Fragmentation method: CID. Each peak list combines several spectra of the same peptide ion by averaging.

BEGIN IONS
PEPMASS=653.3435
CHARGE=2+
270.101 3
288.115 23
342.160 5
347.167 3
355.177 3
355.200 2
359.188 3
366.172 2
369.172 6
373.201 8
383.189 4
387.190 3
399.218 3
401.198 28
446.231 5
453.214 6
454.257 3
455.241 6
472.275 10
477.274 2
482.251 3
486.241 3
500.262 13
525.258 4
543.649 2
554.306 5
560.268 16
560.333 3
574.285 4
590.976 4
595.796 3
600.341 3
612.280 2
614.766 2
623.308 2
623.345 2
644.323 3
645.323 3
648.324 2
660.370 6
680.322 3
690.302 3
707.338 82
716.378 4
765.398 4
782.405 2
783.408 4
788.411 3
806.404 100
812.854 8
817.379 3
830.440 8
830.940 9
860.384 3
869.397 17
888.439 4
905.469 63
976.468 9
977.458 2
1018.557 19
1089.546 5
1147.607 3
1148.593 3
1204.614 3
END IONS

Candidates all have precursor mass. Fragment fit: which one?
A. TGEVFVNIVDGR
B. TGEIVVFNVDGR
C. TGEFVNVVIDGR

Candidate B, TGEIVVFNVDGR. The counts of b and y ions that match are 7 for A, 12 for B and 6 for C.

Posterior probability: 99%
Peak identities: 806.404 -> y7 | 707.338 -> y6 | 905.469 -> y8 | 401.198 -> b4 | 288.115 -> b3 | 1018.557 -> y9 | 560.268 -> y5 | 500.262 -> b5 | 472.275 -> a5 | 373.201 -> a4 | 446.231 -> y4 | 888.439 -> y8-NH3 | 383.189 -> b4-H2O | 1148.593 -> y10 13C | 399.218 -> internal GEIV | 690.302 -> y6-NH3 | 1204.614 -> y11 | 1147.607 -> y10 | 347.167 -> y3 | 644.323 -> parent-H2O++ | 270.101 -> b3-H2O | 482.251 -> b5-H2O